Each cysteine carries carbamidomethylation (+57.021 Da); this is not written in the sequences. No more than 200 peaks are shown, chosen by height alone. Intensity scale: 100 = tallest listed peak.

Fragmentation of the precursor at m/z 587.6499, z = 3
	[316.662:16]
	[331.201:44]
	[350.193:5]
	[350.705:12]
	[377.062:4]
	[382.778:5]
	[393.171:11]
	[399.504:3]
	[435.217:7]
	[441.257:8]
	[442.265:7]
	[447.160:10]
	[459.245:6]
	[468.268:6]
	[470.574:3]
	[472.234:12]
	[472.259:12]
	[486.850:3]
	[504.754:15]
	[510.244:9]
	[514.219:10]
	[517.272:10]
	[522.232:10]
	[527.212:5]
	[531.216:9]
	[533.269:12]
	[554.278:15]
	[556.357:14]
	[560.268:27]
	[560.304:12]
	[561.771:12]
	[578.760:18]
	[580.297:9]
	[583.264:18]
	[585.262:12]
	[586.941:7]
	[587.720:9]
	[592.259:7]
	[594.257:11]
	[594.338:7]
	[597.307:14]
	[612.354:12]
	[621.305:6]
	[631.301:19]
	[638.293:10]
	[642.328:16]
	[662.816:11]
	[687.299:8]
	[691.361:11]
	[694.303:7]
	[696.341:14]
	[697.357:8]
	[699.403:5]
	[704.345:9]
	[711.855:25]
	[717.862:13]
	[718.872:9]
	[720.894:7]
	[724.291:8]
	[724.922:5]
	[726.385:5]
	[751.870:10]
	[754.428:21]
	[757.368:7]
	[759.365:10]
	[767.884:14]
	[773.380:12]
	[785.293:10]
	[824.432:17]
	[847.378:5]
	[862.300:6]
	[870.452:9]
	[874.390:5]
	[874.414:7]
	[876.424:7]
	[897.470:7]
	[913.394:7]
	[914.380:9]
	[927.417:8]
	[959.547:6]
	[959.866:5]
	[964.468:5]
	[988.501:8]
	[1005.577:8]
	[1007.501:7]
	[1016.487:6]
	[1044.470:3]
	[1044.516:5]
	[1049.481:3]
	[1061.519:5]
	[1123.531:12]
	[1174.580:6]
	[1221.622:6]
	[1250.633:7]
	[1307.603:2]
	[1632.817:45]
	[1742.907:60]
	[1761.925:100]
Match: KPIVMQGHLDMVHQK
Conf.: 0.90
Modifications: none; Formula: C77H129N23O20S2; Monoisotopic mass: 1759.9226 Da; Error: +3.0 ppm; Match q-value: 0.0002; Neutral mass: 1759.928 Da
Fragment assignments: 642.328 is y5, 757.368 is y6 +D, 870.452 is y7 +L, 1007.501 is y8 +H, 711.855 is y12^2, 1632.817 is y14 +PI, 754.428 is b7, 560.304 is b10^2 +HLD, 1250.633 is b11 +M, 1174.580 is y10-18

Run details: The sample is from Flavobacterium johnsoniae. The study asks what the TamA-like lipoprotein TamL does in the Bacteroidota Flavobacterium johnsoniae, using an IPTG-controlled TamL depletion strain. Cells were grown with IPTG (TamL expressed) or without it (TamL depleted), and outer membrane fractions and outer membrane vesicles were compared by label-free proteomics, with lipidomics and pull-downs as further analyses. The sample: medium: CYE medium. Peptides were generated by digestion with trypsin. Instrument: timsTOF Pro.